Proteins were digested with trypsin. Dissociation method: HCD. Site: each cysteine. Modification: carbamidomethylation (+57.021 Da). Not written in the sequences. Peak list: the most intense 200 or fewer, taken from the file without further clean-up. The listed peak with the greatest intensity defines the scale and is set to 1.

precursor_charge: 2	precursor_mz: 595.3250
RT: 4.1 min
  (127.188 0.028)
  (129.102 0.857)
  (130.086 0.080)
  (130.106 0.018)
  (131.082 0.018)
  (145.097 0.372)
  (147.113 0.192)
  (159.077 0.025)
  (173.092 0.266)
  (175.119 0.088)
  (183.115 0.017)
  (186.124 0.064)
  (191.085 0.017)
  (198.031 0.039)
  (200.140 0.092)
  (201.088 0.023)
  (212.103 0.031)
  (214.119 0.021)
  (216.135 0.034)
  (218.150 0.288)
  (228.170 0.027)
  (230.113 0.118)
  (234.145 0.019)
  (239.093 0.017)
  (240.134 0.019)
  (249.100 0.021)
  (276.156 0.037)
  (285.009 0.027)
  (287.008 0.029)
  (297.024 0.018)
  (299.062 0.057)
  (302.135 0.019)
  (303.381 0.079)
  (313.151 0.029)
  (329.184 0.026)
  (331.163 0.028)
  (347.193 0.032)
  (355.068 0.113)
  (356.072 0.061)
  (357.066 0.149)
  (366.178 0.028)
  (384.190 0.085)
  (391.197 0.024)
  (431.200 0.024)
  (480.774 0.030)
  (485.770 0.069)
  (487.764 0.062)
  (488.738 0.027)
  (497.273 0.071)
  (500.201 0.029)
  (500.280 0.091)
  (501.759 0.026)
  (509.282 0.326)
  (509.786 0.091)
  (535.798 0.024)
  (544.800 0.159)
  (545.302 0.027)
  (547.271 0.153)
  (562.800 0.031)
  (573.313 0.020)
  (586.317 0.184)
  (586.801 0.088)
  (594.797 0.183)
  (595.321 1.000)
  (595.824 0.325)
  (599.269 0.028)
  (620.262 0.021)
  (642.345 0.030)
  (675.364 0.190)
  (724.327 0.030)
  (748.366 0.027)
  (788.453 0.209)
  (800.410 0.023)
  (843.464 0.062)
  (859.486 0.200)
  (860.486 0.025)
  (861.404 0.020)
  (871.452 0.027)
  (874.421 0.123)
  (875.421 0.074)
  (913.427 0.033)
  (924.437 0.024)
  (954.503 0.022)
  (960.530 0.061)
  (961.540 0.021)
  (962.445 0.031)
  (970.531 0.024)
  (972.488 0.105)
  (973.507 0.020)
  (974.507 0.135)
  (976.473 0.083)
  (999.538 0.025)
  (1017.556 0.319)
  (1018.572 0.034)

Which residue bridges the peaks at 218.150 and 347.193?
The gap amounts to 129.043; the matching residue is glutamate (E) at residue mass 129.043.

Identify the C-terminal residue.
That is lysine (K).

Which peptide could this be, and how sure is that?
TAGTALKAEEAK, 99%

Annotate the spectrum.
y1 at 147.113; y2 at 218.150; y3 at 347.193; y5 at 547.271; y6 at 675.364; y7 at 788.453; y8 at 859.486; y9 at 960.530; y9^2 at 480.774; y10 at 1017.556; y10^2 at 509.282; y11^2 at 544.800; b2 at 173.092; b3 at 230.113; b4 at 331.163; b9 at 843.464; b10 at 972.488; y1-H2O at 129.102; y1-NH3 at 130.086; y2-H2O at 200.140; y3-H2O at 329.184; y10-H2O at 999.538; y10-H2O^2 at 500.280; y11-H2O^2 at 535.798; b3-H2O at 212.103; b4-H2O at 313.151; b5-H2O at 384.190; b6-H2O at 497.273; a2 at 145.097; precursor-H2O^2 at 586.317; precursor^2 at 595.321; internal-GT-CO at 131.082; internal-GT at 159.077; internal-AE at 201.088; y1-H2O+i at 130.106; y10^2+i at 509.786; y11^2+i at 545.302; precursor^2+i at 595.824; y8+i at 860.486; y9+i at 961.540

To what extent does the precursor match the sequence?
Calc. m/z 595.3248, error +0.4 ppm.